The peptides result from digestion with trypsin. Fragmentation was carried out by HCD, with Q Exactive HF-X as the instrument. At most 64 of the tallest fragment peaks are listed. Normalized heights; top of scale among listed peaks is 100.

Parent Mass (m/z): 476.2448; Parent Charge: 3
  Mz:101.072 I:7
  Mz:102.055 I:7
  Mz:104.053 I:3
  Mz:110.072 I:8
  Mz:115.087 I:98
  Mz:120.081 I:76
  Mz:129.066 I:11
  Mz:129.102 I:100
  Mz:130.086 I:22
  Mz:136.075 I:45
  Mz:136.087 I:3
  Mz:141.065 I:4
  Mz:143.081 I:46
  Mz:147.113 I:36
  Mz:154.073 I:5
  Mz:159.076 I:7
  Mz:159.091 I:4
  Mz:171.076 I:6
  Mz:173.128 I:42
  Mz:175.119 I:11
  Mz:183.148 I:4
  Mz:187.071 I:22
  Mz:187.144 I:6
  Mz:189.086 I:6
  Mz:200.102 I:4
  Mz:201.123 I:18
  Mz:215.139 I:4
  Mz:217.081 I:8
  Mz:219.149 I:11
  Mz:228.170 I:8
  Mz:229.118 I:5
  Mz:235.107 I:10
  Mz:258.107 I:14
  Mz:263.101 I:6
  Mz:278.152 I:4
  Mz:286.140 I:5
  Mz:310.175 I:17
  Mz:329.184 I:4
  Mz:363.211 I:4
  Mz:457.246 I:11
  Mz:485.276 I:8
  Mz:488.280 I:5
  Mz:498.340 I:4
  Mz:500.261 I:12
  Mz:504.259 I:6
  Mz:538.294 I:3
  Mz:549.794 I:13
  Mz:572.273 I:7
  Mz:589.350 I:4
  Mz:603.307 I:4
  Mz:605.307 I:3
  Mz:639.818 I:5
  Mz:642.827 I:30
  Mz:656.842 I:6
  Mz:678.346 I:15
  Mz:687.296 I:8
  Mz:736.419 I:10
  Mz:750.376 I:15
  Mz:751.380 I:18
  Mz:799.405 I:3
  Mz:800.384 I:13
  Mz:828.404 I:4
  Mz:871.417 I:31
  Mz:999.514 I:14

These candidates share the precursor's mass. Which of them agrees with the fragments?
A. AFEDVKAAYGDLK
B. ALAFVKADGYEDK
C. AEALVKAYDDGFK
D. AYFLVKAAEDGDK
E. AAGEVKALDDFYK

E

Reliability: confident
Marked peaks: 129.102 is y1-H2O; 115.087 is a2; 120.081 is imm. F; 143.081 is b2; 136.075 is imm. Y; 147.113 is y1; 871.417 is y7; 642.827 is y11^2+; 187.071 is int. GE; 130.086 is y1-NH3; 201.123 is int. EV-CO; 310.175 is y2; 678.346 is y12^2+; 258.107 is int. AGE; 999.514 is y8; 800.384 is y6; 549.794 is y9^2+; 500.261 is y8^2+; 457.246 is y3; 129.066 is int. AG; 235.107 is int. DF-CO; 228.170 is int. VK; 687.296 is y5; 159.076 is int. GE-CO; 102.055 is imm. E; 101.072 is int. AG-CO; 572.273 is y4; 263.101 is int. DF; 286.140 is int. GEV; 229.118 is int. EV; 200.102 is b3; 605.307 is y10-H2O^2+; 538.294 is b6-H2O